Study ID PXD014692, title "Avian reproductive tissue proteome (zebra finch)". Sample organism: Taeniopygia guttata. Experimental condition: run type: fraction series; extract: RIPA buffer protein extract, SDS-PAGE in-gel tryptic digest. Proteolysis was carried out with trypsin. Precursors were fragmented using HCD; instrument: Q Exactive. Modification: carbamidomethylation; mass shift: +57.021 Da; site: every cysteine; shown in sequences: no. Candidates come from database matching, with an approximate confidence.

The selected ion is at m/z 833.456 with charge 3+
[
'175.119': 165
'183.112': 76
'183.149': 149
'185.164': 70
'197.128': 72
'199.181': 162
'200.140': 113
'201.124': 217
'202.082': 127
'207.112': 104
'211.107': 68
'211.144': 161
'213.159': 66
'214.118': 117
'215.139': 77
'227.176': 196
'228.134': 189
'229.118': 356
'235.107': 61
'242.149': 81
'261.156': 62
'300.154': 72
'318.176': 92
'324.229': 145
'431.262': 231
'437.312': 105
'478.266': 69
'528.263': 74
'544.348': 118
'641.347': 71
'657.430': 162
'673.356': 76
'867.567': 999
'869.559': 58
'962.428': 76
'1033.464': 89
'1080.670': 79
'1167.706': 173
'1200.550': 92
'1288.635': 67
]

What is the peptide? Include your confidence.
VELN[Deamidated]ALMTDETISNVPILILGNK
Confidence: good

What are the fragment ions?
- y(2) +NK, 261.156
- y(3) +G, 318.176
- y(4) +L, 431.262
- y(5) +I, 544.348
- y(6) +L, 657.430
- y(8) +PI, 867.567
- y(10) +NV, 1080.670
- y(11) +S, 1167.706
- b(2) +VE, 229.118
- b(5) +LN[Deamidated]A, 528.263
- b(6) +L, 641.347
- b(2)-H2O, 211.107
- b(11)-H2O, 1200.550
- a(2), 201.124
- PI-CO internal, 183.149
- VP internal, 197.128
- IL-CO internal, 199.181
- SN internal, 202.082
- PI internal, 211.144
- NV internal, 214.118
- TI internal, 215.139
- IL internal, 227.176
- LN[Deamidated]A internal, 300.154
- PIL internal, 324.229
- PILI internal, 437.312

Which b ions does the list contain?
b2, b5 and b6.